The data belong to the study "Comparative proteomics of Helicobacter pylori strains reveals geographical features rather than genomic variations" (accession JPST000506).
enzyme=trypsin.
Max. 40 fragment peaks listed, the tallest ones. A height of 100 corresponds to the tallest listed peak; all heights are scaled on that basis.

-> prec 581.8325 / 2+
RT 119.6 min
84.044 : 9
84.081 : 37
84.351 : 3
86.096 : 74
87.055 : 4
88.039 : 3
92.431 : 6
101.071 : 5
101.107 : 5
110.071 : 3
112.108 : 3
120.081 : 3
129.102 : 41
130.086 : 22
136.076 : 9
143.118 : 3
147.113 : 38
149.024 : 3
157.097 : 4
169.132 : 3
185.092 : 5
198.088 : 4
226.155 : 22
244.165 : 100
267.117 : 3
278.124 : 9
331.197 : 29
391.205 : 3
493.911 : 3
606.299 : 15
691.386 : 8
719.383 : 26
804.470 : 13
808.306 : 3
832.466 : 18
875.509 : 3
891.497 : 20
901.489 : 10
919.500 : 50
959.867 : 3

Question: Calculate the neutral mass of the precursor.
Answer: The expression (m/z − 1.00728) × 2 evaluates to 1161.650 Da.

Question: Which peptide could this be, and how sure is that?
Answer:
- RSFSQLLSPK (99%)

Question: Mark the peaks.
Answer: Imm-Q-NH3 (84.044), Imm-K-NH3 (84.081), Imm-L/I (86.096), Imm-Q (101.071), Imm-K (101.107), Imm-F (120.081), y1-H2O (129.102), y1-NH3 (130.086), y1 (147.113), int(SP-CO) (157.097), int(SP) (185.092), y2-H2O (226.155), y2 (244.165), y3 (331.197), b3 (391.205), b5 (606.299), a6 (691.386), b6 (719.383), a7 (804.470), b7 (832.466), b8-H2O (901.489), b8 (919.500)

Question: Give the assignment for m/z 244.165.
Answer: The peak at m/z 244.165 is assigned to y2, which represents the last 2 residues (PK), charge 1+.

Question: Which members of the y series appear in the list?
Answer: y1, y2 and y3.